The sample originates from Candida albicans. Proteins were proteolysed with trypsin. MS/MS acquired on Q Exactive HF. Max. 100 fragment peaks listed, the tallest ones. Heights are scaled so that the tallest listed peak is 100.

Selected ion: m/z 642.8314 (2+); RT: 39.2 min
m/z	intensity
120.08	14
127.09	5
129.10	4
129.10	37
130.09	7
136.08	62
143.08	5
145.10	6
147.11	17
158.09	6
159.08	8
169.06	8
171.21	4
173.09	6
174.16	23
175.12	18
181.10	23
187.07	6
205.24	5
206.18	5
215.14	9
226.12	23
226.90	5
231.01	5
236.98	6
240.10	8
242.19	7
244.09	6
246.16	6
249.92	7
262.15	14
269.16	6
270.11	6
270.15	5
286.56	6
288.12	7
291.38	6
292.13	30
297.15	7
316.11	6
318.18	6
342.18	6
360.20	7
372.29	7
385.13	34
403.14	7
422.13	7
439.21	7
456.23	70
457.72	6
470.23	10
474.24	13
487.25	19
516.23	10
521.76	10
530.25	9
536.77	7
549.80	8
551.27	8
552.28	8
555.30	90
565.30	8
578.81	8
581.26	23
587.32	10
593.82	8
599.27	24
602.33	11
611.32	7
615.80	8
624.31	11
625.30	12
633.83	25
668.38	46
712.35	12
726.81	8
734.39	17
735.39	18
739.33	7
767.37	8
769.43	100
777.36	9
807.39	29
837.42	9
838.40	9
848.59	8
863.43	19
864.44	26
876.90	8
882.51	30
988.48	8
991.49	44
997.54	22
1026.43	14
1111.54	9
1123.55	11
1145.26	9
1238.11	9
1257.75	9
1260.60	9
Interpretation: EGTDLTIVGHSR
Confidence: secure, 99%
Next best: none close
Molecular formula: C53H89N17O20 | Monoisotopic mass: 1283.6470 Da | Precursor error: +1.0 ppm | Explained intensity: 38% | Bonds covered: 9 of 11 | Protein match: Pyruvate dehydrogenase E1 component subunit beta (PDB1, Q5A5V6) | Measured neutral mass: 1283.648 Da | Residues the ladder does not order: E1-G2, G9-H10
Peak labels:
- y1-NH3, 158.09
- a2, 159.08
- b2-H2O, 169.06
- y1, 175.12
- b2, 187.07
- y2, 262.15
- b3-H2O, 270.11
- b3, 288.12
- b4-H2O, 385.13
- b4, 403.14
- y4-NH3, 439.21
- y4, 456.23
- b5, 516.23
- y10(2+), 549.80
- y5, 555.30
- b6-H2O, 599.27
- parent-H2O(2+), 633.83
- y6, 668.38
- b7-H2O, 712.35
- y7, 769.43
- y8, 882.51
- y9, 997.54